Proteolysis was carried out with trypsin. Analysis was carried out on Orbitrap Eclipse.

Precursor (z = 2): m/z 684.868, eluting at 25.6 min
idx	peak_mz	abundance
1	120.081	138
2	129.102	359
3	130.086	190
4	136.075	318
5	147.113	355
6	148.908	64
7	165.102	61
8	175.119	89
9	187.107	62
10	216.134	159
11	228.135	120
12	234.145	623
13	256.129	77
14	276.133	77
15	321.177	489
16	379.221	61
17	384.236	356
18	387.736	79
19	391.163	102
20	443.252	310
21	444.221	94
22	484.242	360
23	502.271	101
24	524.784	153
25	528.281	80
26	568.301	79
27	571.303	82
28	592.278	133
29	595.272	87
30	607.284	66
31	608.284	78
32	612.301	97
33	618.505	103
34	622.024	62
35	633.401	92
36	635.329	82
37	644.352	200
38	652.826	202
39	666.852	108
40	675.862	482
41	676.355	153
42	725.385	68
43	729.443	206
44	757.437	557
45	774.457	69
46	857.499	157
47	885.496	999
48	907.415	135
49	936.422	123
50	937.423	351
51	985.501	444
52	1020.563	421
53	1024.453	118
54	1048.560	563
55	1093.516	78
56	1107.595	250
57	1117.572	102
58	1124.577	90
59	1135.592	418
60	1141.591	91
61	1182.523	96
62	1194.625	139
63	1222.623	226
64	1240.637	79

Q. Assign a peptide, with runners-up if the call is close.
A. VQRPYLQYSSK
How sure: almost certain

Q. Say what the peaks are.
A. [(129.102, "y1-H2O"), (130.086, "y1-NH3"), (136.075, "Y immonium"), (147.113, "y1"), (216.134, "y2-H2O"), (228.135, "b2"), (234.145, "y2"), (321.177, "y3"), (379.221, "b6^2"), (384.236, "b3"), (443.252, "b7^2"), (484.242, "y4"), (502.271, "internal PYLQ"), (524.784, "b8^2"), (568.301, "b9^2"), (571.303, "y9^2"), (595.272, "y5-NH3"), (612.301, "y5"), (635.329, "y10^2"), (644.352, "b5"), (675.862, "parent-H2O^2"), (676.355, "parent-NH3^2"), (725.385, "y6"), (729.443, "a6"), (757.437, "b6"), (857.499, "a7"), (885.496, "b7"), (985.501, "y8"), (1020.563, "a8"), (1048.560, "b8"), (1107.595, "a9"), (1117.572, "b9-H2O"), (1124.577, "y9-NH3"), (1135.592, "b9"), (1194.625, "a10"), (1222.623, "b10")]

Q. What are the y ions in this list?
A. y1, y2, y3, y4, y5, y6, y8, y9 and y10.

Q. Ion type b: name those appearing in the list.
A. b2, b3, b5, b6, b7, b8, b9 and b10.

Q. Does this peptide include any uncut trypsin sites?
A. No missed cleavages.

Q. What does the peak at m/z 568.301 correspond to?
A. The signal at m/z 568.301 is annotated b9^2: the first 9 residues (VQRPYLQYS), charge 2+.